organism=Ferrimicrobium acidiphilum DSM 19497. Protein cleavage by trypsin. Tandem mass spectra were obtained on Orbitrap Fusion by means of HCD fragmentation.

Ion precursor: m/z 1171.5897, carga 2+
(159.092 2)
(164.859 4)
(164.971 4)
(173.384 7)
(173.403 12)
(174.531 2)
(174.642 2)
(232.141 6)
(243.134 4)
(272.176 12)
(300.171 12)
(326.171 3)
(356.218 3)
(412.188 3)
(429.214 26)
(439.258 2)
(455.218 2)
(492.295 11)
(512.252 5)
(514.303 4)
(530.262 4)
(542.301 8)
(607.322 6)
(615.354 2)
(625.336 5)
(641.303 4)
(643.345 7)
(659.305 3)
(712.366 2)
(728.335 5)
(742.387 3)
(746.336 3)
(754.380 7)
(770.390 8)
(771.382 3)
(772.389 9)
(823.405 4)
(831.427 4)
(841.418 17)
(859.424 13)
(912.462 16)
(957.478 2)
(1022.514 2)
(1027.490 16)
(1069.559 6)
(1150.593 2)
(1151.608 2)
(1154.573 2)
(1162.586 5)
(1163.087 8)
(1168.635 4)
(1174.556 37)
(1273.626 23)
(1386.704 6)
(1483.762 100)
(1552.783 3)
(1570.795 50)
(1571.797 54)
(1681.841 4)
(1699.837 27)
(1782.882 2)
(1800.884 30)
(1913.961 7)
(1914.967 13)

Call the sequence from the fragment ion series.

The precursor has m/z 1171.5897 and charge 2+, which gives a neutral mass of 2341.165 Da.

For the y series, read from the C-terminus and start from water plus a proton (19.018):
y2 232.141: +213.123 = a gap that fits G + R, or N + V (order open)
y4 492.295: +260.154 = a gap that fits F + L/I (order open)
y5 607.322: +115.027 = D
y6 770.390: +163.068 = Y
y7 841.418: +71.028 = A
y8 912.462: +71.044 = A
y9 1027.490: +115.028 = D
y10 1174.556: +147.066 = F
y11 1273.626: +99.070 = V
y12 1386.704: +113.078 = L/I
y13 1483.762: +97.058 = P
y14 1570.795: +87.033 = S
y15 1699.837: +129.042 = E
y16 1800.884: +101.047 = T
y17 1913.961: +113.077 = L/I
The last y ion falls 428.21 short of MH+, which corresponds to a stretch of undetermined residues

b ions, from the N-terminus, starting at a proton (1.007):
b2 300.171: +299.164 = a gap that fits L/I + W (order open)
b3 429.214: +129.043 = E
b4 542.301: +113.087 = L/I
b5 643.345: +101.044 = T
b6 772.389: +129.044 = E
b7 859.424: +87.035 = S
b9 1069.559: +210.135 = a gap that fits L/I + P (order open)
b10 1168.635: +99.076 = V

Putting the steps together: <299.164>ELTESPLVFDAAYD<260.154><213.123>. This is not a full sequence. L stands for leucine or isoleucine, which have the same mass.

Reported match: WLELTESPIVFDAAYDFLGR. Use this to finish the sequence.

WL accounts for the 299.164 gap (calc. 299.163).
FL accounts for the 260.154 gap (calc. 260.152).
GR accounts for the 213.123 gap (calc. 213.123).
Whole peptide: calculated 2341.163 Da, measured 2341.165.

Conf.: 99%
Peak labels:
1483.762	y13
1571.797	y14 isotope
1570.795	y14
1174.556	y10
1800.884	y16
1699.837	y15
429.214	b3
1273.626	y11
841.418	y7
1027.490	y9
912.462	y8
859.424	b7
1914.967	y17 isotope
300.171	b2
272.176	a2
492.295	y4
772.389	b6
1163.087	prec-NH3^2+
770.390	y6
542.301	b4
754.380	b6-H2O
1913.961	y17
643.345	b5
1386.704	y12
232.141	y2
1069.559	b9
607.322	y5
625.336	b5-H2O
1162.586	prec-H2O^2+
1168.635	b10
823.405	y7-H2O
243.134	LE internal
1681.841	y15-H2O
514.303	a4
831.427	a7
742.387	y13^2+
356.218	LEL internal
1552.783	y14-H2O
159.092	Imm-W
615.354	a5
1782.882	y16-H2O
957.478	y17^2+